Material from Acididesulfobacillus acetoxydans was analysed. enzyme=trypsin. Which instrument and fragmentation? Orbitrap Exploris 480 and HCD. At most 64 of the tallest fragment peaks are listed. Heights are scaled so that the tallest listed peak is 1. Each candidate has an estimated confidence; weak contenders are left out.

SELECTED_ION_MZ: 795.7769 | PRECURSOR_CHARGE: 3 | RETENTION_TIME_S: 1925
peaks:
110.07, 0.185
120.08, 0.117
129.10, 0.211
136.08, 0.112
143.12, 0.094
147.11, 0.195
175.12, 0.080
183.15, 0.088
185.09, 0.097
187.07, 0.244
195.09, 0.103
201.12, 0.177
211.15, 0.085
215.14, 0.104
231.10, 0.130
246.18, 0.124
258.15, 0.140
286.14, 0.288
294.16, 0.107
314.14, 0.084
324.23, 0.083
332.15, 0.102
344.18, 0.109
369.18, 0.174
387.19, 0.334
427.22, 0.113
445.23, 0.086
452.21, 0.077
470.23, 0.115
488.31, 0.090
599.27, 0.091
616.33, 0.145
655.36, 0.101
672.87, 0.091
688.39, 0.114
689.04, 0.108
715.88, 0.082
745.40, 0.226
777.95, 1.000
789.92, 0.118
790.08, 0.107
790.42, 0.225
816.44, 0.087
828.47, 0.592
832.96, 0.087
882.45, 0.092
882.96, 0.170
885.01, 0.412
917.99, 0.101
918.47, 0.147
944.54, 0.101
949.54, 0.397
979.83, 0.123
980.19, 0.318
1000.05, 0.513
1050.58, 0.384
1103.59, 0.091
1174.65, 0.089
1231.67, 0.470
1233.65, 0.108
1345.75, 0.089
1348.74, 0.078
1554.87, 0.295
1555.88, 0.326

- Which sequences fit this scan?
  ADVTTEITPLIGTEKQAEELVK
Confidence in the match: 90%

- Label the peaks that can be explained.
  129.10: y1-H2O
147.11: y1
183.15: int. PL-CO
187.07: b2
201.12: int. VT
211.15: int. PL
215.14: int. IT
231.10: int. TE
246.18: y2
258.15: a3
286.14: b3
324.23: int. PLI
344.18: int. TEI
369.18: b4-H2O
387.19: b4
445.23: int. TTEI
470.23: b5-H2O
488.31: y4
599.27: b6-H2O
616.33: y11++
672.87: y12++
688.39: y6
777.95: y14++
790.08: precursor-NH3+++
790.42: precursor-NH3+++ 13C
816.44: y7
828.47: y15++
885.01: y16++
944.54: y8
949.54: y17++
1000.05: y18++
1050.58: y19++
1174.65: y10
1231.67: y11
1554.87: y14
1555.88: y14 13C

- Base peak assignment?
  At m/z 777.95: y14++, corresponding to the last 14 residues (PLIGTEKQAEELVK), charge 2+.

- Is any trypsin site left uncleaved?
  Cleavage was missed after K15, for a total of 1.

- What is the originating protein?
  Stage IV sporulation protein A (DEACI_2607, A0A8S0Y3G1), residues 407 to 428.

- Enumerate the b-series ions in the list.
  b2, b3 and b4.